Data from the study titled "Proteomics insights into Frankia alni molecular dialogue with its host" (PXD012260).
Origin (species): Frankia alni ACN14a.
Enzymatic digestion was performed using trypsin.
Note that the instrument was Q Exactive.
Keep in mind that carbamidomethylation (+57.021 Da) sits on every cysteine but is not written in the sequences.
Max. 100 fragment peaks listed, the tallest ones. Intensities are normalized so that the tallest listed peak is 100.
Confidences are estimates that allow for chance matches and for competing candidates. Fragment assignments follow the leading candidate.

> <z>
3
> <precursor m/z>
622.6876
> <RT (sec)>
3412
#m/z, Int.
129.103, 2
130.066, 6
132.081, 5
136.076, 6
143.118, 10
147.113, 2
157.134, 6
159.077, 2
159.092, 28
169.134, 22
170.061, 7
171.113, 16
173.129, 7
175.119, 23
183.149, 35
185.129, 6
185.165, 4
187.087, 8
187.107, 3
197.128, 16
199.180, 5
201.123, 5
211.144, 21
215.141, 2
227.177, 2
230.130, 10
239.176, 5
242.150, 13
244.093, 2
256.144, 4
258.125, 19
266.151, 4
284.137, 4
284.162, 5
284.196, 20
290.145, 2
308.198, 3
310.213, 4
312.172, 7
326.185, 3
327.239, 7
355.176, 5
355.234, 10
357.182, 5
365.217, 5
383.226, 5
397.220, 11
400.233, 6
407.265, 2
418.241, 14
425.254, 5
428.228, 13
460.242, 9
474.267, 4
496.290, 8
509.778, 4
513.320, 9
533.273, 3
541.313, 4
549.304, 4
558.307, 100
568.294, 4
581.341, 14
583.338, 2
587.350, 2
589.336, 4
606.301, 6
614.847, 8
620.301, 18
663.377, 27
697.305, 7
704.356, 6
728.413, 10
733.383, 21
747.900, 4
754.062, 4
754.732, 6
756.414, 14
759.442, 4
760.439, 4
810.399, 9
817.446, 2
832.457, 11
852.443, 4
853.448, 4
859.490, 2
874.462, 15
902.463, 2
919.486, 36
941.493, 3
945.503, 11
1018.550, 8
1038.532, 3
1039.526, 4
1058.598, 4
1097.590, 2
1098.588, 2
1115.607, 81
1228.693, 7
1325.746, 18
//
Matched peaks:
- y1 +R, 175.119
- y2 +D, 290.145
- y3 +K, 418.241
- y4 +D, 533.273
- y5 +S, 620.301
- y6 +I, 733.383
- y7 +V, 832.457
- y8 +S, 919.486
- y8^2, 460.242
- y9 +V, 1018.550
- y9^2, 509.778
- y10 +P, 1115.607
- y10^2, 558.307
- y11 +L, 1228.693
- y11^2, 614.847
- y12 +P, 1325.746
- y12^2, 663.377
- y13^2 +W, 756.414
- b2 +LG, 171.113
- b3 +I, 284.196
- b4 +A, 355.234
- b5 +W, 541.313
- y3-18, 400.233
- y8-17, 902.463
- y10-18, 1097.590
- y10-17, 1098.588
- y10-18^2, 549.304
- y13-17^2, 747.900
- a2, 143.118
- a4, 327.239
- a5, 513.320
- internal-IA-28, 157.134
- internal-PV-28, 169.134
- internal-IS-28, 173.129
- internal-PL-28, 183.149
- internal-IA, 185.129
- internal-VS, 187.107
- internal-PV, 197.128
- internal-IS, 201.123
- internal-PL, 211.144
- internal-AW-28, 230.130
- internal-GIA, 242.150
- internal-AW, 258.125
- internal-PVS-18, 266.151
- internal-PVS, 284.162
- internal-PLP, 308.198
- internal-LPV, 310.213
- internal-AWP, 355.176
- internal-PVSV, 383.226
- internal-PLPV, 407.265
- internal-GIAW, 428.228
- imm. W, 159.092
Assignment: LGIAWPLPVSVISDKDR
Probability correct: 99%
Calculated mass: 1865.0411 Da
Protein match: dTDP-4-dehydrorhamnose 3,5-epimerase (dTDP-4-keto-6-deoxyglucose 3,5-epimerase) (dTDP-L-rhamnose synthetase) (FRAAL6255, Q0RCE7)
Taxon: Frankia alni
Neutral mass: 1865.041 Da
Order not shown by the fragments: L1-G2